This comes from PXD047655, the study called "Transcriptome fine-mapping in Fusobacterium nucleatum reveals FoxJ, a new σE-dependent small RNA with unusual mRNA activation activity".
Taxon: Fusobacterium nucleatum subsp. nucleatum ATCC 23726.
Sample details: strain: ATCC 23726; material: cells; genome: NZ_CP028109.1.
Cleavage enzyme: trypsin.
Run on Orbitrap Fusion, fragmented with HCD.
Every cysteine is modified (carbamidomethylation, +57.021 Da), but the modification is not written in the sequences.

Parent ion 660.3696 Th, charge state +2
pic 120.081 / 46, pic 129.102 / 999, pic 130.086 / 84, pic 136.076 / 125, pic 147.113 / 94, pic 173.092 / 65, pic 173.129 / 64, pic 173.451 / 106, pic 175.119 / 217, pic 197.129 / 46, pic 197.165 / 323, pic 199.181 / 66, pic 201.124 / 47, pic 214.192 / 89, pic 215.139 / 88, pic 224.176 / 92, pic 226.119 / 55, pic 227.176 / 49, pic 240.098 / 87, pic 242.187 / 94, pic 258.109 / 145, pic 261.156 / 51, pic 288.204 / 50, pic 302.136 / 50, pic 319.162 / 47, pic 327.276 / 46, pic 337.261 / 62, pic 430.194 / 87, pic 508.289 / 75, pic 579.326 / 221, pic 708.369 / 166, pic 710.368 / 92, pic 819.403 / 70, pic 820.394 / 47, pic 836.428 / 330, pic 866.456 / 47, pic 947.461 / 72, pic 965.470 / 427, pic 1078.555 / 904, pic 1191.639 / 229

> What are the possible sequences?
* KILEQEAGYLR (firm)

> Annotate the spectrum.
- 136.076: Imm-Y
- 175.119: y1
- 199.181: int(IL-CO)
- 214.192: a2
- 224.176: b2-H2O
- 227.176: int(IL)
- 240.098: int(EQ-H2O)
- 242.187: b2
- 258.109: int(EQ)
- 288.204: y2
- 327.276: a3
- 337.261: b3-H2O
- 508.289: y4
- 579.326: y5
- 708.369: y6
- 819.403: y7-NH3
- 836.428: y7
- 947.461: y8-H2O
- 965.470: y8
- 1078.555: y9
- 1191.639: y10

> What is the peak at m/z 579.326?
The peak at m/z 579.326 is y5: the last 5 residues (AGYLR), charge 1+.

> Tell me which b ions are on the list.
b2.

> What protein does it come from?
ATP synthase epsilon chain (atpC, Q8RGE3), residues 14 to 24.